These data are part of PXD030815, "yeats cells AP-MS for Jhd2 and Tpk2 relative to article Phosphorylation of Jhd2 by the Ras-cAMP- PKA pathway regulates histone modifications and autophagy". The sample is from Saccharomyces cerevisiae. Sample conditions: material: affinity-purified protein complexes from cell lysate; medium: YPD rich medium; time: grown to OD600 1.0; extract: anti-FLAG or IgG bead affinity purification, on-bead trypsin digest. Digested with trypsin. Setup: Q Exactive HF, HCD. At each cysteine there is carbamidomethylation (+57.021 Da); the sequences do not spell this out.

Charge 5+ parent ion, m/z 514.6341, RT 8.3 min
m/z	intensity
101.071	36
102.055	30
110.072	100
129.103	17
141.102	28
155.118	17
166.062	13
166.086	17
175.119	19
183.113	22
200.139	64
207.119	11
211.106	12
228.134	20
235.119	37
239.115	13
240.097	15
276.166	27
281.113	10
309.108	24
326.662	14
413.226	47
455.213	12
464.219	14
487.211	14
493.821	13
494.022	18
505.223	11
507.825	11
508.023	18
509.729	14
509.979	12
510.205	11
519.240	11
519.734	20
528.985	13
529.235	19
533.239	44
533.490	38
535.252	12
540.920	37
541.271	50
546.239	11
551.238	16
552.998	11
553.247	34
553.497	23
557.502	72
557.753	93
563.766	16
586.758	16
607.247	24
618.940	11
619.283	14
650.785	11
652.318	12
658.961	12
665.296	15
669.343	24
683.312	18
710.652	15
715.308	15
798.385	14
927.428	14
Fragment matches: y1 +R = 175.119 | y2 +T = 276.166 | y3 +H = 413.226 | y3²⁺ = 207.119 | y5 +QQ = 669.343 | y6 +E = 798.385 | y7 +E = 927.428 | y7²⁺ = 464.219 | y9²⁺ +AQ = 563.766 | y13³⁺ = 540.920 | y17³⁺ = 710.652 | b2 +NL = 228.134 | y5-NH3 = 652.318 | y5-NH3²⁺ = 326.662 | y7-H2O²⁺ = 455.213 | y8-H2O²⁺ = 519.240 | y8-NH3²⁺ = 519.734 | y10-NH3²⁺ = 619.283 | y11-NH3²⁺ = 683.312 | b2-NH3 = 211.106 | a2 = 200.139 | int(PHEQD) = 607.247 | imm Q = 101.071 | imm E = 102.055 | imm H = 110.072
Best hit: NLDPHEQDTHQQAQEEQQHTR (prob. 99%)
PTMs: none | Formula: C103H157N37O41 | Mass error: +0.1 ppm | Matched intensity: 42% | Cleavages seen: 10 of 20 | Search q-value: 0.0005 | Measured neutral mass: 2568.134 Da | Order not fixed by the main ion series: N1-L2, D3-P4, H5-D8, T9-Q12, A13-Q14